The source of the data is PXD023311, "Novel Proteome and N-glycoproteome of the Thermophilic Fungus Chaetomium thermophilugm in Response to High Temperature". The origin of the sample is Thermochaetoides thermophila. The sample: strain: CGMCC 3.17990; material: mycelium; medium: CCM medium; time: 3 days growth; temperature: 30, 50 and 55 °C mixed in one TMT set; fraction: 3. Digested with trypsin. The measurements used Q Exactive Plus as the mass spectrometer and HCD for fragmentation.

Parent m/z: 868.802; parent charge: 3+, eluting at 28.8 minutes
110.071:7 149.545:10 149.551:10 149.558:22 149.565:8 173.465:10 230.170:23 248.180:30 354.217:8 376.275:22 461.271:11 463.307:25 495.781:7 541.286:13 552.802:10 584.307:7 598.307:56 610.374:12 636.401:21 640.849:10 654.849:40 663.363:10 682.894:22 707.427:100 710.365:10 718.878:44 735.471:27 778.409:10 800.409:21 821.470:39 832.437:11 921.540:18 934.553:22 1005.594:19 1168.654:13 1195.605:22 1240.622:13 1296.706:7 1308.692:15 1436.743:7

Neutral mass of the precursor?
2603.384 Da; that is (m/z − 1.00728) times 3.

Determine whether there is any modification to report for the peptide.
Yes, it bears a TMT 6/10/11-plex tag on the N-terminus, carbamidomethylation on C8 and a TMT 6/10/11-plex tag on K19.

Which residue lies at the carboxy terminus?
Lysine [K].

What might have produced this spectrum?
[+229.1629]-HLGVVGEC[+57.0215]NIQYALNPFSK[+229.1629]
Est. probability: 99%

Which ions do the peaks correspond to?
110.071 → H immonium
230.170 → intact tag
354.217 → y4++
376.275 → y1
461.271 → b7++
463.307 → y2
541.286 → b8++
598.307 → b9++
610.374 → y3
636.401 → b4
654.849 → b10++
707.427 → y4
710.365 → b11-NH3++
718.878 → b11++
735.471 → b5
800.409 → b12++
821.470 → y5
921.540 → b7
934.553 → y6
1005.594 → y7
1168.654 → y8
1195.605 → b9
1296.706 → y9
1308.692 → b10
1436.743 → b11

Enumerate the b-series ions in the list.
b4, b5, b7, b8, b9, b10, b11 and b12.

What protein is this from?
Pyrimidine-specific carbamoyl phosphate synthase-aspartate carbamoyl transferase (CTHT_0032600, G0S583, Chaetomium thermophilum), residues 718 to 736.